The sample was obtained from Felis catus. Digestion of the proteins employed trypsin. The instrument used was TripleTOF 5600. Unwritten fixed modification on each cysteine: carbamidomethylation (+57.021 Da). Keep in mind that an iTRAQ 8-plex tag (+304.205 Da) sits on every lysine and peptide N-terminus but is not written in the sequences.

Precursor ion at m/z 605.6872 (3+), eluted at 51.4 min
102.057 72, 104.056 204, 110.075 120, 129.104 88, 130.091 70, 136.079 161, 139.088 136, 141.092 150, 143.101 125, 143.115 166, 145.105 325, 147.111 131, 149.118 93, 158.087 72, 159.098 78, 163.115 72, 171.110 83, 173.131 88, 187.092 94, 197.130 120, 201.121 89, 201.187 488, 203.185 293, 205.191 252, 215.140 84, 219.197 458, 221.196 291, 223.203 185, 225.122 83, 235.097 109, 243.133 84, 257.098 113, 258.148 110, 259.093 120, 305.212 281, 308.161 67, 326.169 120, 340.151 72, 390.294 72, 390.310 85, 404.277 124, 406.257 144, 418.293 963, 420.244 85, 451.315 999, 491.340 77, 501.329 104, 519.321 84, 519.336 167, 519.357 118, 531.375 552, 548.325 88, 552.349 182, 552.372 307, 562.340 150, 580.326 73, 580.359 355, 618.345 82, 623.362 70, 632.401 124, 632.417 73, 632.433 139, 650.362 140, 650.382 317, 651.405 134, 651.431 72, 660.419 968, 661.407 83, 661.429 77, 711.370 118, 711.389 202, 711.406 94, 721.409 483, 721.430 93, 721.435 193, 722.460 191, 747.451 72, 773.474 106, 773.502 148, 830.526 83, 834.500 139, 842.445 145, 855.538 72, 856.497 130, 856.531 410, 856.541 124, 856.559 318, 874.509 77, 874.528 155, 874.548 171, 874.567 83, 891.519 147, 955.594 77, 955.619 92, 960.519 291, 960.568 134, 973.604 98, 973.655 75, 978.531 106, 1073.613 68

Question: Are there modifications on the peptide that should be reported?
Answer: Negative.

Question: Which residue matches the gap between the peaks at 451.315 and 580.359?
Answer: The residue mass of glutamate (E) is 129.043, which matches the gap of 129.044.

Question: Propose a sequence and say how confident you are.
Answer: ILELTVMMEK (prob. 0.99)

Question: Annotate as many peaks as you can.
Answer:
451.315 → y1
660.419 → b3
418.293 → b1
531.375 → b2
580.359 → y2
305.212 → tag ion
874.548 → b5
562.340 → y2-H2O
773.502 → b4
842.445 → y4
632.433 → a3
856.541 → b5-H2O
973.604 → b6
711.406 → y3
955.619 → b6-H2O
390.294 → a1

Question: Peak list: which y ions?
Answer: y1, y2, y3 and y4.